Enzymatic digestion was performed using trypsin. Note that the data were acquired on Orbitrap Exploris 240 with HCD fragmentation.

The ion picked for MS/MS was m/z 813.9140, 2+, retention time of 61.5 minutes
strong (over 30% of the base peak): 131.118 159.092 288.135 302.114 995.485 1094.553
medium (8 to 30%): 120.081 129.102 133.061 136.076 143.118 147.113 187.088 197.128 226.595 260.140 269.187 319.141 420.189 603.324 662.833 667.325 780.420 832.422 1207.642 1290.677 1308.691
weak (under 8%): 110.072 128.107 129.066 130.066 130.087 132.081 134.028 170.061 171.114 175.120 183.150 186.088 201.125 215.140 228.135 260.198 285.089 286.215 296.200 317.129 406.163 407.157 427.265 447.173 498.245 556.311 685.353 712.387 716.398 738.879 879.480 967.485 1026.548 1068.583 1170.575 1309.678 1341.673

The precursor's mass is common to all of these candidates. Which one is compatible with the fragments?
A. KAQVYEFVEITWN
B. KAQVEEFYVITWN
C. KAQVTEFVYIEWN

B, that is, KAQVEEFYVITWN.

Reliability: 99%
Ions assigned: 120.081 (F immonium), 133.061 (y1), 136.076 (Y immonium), 159.092 (W immonium), 197.128 (IT-H2O internal), 215.140 (IT internal), 228.135 (QV internal), 260.140 (TW-CO internal), 288.135 (TW internal), 302.114 (y2-NH3), 319.141 (y2), 406.163 (EEF internal), 420.189 (y3), 427.265 (b4), 498.245 (b8++), 556.311 (b5), 685.353 (b6), 738.879 (b12-H2O++), 832.422 (b7), 967.485 (a8), 995.485 (b8), 1094.553 (b9), 1207.642 (b10), 1290.677 (b11-H2O), 1308.691 (b11)